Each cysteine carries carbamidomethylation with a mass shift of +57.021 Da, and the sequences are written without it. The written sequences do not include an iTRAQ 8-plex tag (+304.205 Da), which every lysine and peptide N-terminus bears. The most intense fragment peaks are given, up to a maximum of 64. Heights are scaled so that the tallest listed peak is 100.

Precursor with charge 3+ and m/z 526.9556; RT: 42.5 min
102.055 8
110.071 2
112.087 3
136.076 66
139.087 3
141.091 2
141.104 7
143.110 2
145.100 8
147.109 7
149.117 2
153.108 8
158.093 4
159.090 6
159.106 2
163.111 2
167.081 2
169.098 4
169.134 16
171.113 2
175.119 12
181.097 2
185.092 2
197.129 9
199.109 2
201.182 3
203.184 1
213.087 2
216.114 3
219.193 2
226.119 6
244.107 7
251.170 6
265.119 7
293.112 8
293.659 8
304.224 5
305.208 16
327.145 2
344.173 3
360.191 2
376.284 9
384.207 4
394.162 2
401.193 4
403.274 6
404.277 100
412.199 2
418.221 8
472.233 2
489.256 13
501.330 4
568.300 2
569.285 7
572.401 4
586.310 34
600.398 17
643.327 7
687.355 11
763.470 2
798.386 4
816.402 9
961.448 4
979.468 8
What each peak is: y1 +R at 175.119 | y3 +GW at 418.221 | y4 +A at 489.256 | y5 +P at 586.310 | y5^2+ at 293.659 | y6 +T at 687.355 | y7 +E at 816.402 | y8 +Y at 979.468 | b1 +V at 404.277 | b2 +P at 501.330 | b3 +V at 600.398 | b4 +Y at 763.470 | y1-NH3 at 158.093 | y2-NH3 at 344.173 | y3-NH3 at 401.193 | y4-NH3 at 472.233 | y5-NH3 at 569.285 | y7-H2O at 798.386 | y8-H2O at 961.448 | a1 at 376.284 | a3 at 572.401 | internal PA at 169.098 | internal PV-CO at 169.134 | internal TP-CO at 171.113 | internal TP-H2O at 181.097 | internal PV at 197.129 | internal TP at 199.109 | internal GW-CO at 216.114 | internal PAG at 226.119 | internal GW at 244.107 | internal YE-CO at 265.119 | internal YE at 293.112 | internal PVY at 360.191 | internal YET at 394.162 | internal PAGW at 412.199 | immonium E at 102.055 | immonium R-NH3 at 112.087 | immonium Y at 136.076 | immonium W at 159.090
Ranked matches:
  VPVYETPAGWR (prob. 99%)
Mods: only the fixed ones | Precursor error: -3.7 ppm | Explained intensity: 80% | Cleavages seen: 9 of 10 | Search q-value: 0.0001 | Measured neutral mass: 1577.845 Da

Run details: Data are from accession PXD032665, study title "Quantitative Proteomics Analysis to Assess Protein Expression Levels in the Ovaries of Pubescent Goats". The biological source of the sample is Capra hircus. Sample details: strain: Anhui white goat; material: ovary; itraq mix: prepubertal and pubertal ovaries. Protease: trypsin. Measured on Q Exactive HF.